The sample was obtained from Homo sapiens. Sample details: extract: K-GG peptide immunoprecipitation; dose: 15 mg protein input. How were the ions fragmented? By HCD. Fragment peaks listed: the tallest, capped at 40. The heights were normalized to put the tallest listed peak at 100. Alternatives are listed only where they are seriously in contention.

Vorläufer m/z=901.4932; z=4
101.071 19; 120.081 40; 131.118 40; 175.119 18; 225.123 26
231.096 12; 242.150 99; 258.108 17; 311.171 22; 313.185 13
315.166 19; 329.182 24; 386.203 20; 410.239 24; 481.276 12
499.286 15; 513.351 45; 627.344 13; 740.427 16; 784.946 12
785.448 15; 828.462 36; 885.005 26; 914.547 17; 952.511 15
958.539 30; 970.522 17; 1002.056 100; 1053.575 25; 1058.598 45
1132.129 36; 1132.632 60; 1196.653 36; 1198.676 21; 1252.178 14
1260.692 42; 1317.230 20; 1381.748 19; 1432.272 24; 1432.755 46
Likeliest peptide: LQSVQALTEIQEFISFISKQGN(+0.98)LSSQVPLKRL
Chance of being right: 0.40
Could also be: LQSVQALTEIQEFISFISKQGNLSSQ(+0.98)VPLKRL 0.25; LQSVQALTEIQEFISFISKQ(+0.98)GNLSSQVPLKRL 0.25
The doubt is over which residue is modified.
Protein match: DNA-dependent protein kinase catalytic subunit (PRKDC, P78527)
Location: 3129-3160
Assignments (top candidate):
- 101.071: imm. Q
- 120.081: imm. F
- 225.123: b2-NH3
- 231.096: internal TE
- 242.150: b2
- 258.108: internal QE
- 311.171: b3-H2O
- 313.185: internal QAL
- 315.166: internal QSV
- 329.182: b3
- 386.203: internal SVQA
- 410.239: b4-H2O
- 627.344: b6
- 740.427: b7
- 784.946: y14(2+)
- 785.448: y14(2+) 13C
- 828.462: y15(2+)
- 885.005: y16(2+)
- 952.511: b9-H2O
- 958.539: y17(2+)
- 970.522: b9
- 1002.056: y18(2+)
- 1058.598: y19(2+)
- 1132.129: y20(2+)
- 1132.632: y20(2+) 13C
- 1196.653: y21(2+)
- 1252.178: y22-NH3(2+)
- 1260.692: y22(2+)
- 1317.230: y23(2+)
- 1381.748: y24(2+)
- 1432.272: y25(2+)